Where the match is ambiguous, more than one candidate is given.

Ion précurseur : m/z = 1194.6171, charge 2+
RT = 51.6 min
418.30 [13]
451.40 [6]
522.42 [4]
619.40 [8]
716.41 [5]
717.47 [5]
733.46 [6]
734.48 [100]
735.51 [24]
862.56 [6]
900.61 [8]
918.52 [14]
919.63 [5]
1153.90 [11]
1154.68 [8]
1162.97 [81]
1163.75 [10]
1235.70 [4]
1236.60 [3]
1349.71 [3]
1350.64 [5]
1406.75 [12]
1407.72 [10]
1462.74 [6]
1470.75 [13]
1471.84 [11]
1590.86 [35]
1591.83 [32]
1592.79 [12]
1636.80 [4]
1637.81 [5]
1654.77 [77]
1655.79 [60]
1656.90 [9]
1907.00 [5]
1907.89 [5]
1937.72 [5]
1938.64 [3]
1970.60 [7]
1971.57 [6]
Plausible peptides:
- (itraq8)-ISNDPSPGYNIEQM(ox)AK(itraq8) [99%]
Modifications: an iTRAQ 8-plex tag on the N-terminus, oxidation on M14 and an iTRAQ 8-plex tag on K16
Elemental formula: C89[13C]14H166N26[15N]2O34S
Calculated monoisotopic mass: 2387.2252 Da
Mass error: -2.3 ppm
Intensity explained: 58%
Cleavages seen: 9 of 15
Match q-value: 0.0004
Precursor neutral mass: 2387.220 Da
Stretches of unproven order: S2-N3, P5-S6, P7-Y9, E12-M14
Ions assigned:
734.48 b4
1654.77 y12
1655.79 y12 13C
735.51 b4 13C
918.52 b6
418.30 b1
1470.75 y10
1471.84 y10 13C
619.40 b3
900.61 b6-H2O
451.40 y1
1462.74 b11
716.41 b4-H2O
1637.81 y12-NH3
919.63 b6 13C
1235.70 b9
522.42 y2
1636.80 y12-H2O
1349.71 b10
1236.60 b9 13C

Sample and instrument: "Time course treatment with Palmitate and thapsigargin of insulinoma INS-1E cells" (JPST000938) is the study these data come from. The origin of the sample is Rattus rattus. Sample conditions: material: INS-1E insulinoma cells; strain: INS-1E. Protein digestion was performed with trypsin. Instrument: LTQ Orbitrap Velos (fragmentation by CID). The fragment scans are low resolution (about ±0.5 m/z).